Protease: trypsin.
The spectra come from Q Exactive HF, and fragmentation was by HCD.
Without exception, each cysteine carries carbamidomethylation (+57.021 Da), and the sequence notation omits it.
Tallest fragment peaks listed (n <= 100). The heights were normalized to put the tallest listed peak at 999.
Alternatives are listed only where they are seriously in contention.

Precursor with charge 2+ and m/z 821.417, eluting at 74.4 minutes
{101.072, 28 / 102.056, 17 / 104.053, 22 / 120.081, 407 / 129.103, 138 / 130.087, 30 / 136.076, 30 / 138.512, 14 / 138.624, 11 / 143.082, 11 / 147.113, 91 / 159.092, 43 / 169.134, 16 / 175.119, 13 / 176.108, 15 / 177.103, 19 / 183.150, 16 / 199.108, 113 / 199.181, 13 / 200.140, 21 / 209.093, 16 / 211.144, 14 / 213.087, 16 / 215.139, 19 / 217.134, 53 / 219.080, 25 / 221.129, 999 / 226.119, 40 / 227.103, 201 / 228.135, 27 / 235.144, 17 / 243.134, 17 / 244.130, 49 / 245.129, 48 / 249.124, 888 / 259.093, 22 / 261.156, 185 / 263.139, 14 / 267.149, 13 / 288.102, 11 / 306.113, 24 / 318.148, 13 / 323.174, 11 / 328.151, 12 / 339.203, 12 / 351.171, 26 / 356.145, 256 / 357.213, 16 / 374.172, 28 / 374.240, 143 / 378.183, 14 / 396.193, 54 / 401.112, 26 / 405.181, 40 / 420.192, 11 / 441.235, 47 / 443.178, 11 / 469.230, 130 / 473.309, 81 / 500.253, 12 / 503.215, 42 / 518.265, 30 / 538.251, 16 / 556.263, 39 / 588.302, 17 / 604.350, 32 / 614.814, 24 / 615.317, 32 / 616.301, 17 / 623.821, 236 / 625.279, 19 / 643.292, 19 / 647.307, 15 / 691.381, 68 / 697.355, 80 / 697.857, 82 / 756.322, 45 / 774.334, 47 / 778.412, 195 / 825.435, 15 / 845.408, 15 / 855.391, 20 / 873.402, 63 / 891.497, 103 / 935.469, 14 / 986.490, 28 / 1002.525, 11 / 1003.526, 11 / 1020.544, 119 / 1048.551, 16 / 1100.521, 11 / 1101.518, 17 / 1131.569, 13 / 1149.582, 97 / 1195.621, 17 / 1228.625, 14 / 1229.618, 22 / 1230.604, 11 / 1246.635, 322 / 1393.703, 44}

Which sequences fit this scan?
TFFPEEISSMVLNK (prob. 99%)

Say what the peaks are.
m/z 147.113: y1
m/z 261.156: y2
m/z 374.240: y3
m/z 473.309: y4
m/z 604.350: y5
m/z 691.381: y6
m/z 778.412: y7
m/z 891.497: y8
m/z 1020.544: y9
m/z 1149.582: y10
m/z 1246.635: y11
m/z 623.821: y11 2+
m/z 1393.703: y12
m/z 697.355: y12 2+
m/z 249.124: b2
m/z 396.193: b3
m/z 129.103: y1-H2O
m/z 130.087: y1-NH3
m/z 244.130: y2-NH3
m/z 357.213: y3-NH3
m/z 1002.525: y9-H2O
m/z 1131.569: y10-H2O
m/z 1228.625: y11-H2O
m/z 1229.618: y11-NH3
m/z 614.814: y11-H2O 2+
m/z 378.183: b3-H2O
m/z 221.129: a2
m/z 199.108: internal-PE-CO
m/z 200.140: internal-LN-CO
m/z 209.093: internal-PE-H2O
m/z 215.139: internal-EI-CO
m/z 217.134: internal-FP-CO
m/z 219.080: internal-SM
m/z 227.103: internal-PE
m/z 228.135: internal-LN
m/z 243.134: internal-EI
m/z 245.129: internal-FP
m/z 259.093: internal-EE
m/z 288.102: internal-SSM-H2O
m/z 306.113: internal-SSM
m/z 318.148: internal-SMV
m/z 356.145: internal-PEE
m/z 374.172: internal-FPE
m/z 405.181: internal-SSMV
m/z 469.230: internal-PEEI
m/z 503.215: internal-FPEE
m/z 556.263: internal-PEEIS
m/z 643.292: internal-PEEISS
m/z 102.056: immonium E
m/z 104.053: immonium M
m/z 120.081: immonium F
m/z 615.317: y11-H2O 2+ iso1
m/z 697.857: y12 2+ iso1
m/z 1003.526: y9-H2O iso1

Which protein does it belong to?
Heat shock cognate 70 kDa protein-like (LOC116288652, A0A6P8H4Q9, Actinia tenebrosa), residues 113 to 126.

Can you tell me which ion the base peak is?
At m/z 221.129: a2, corresponding to the first 2 residues (TF), charge 1+, minus CO.

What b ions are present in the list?
b2 and b3.

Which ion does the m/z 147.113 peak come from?
The peak at m/z 147.113 is assigned to y1, which represents the last residue (K), charge 1+.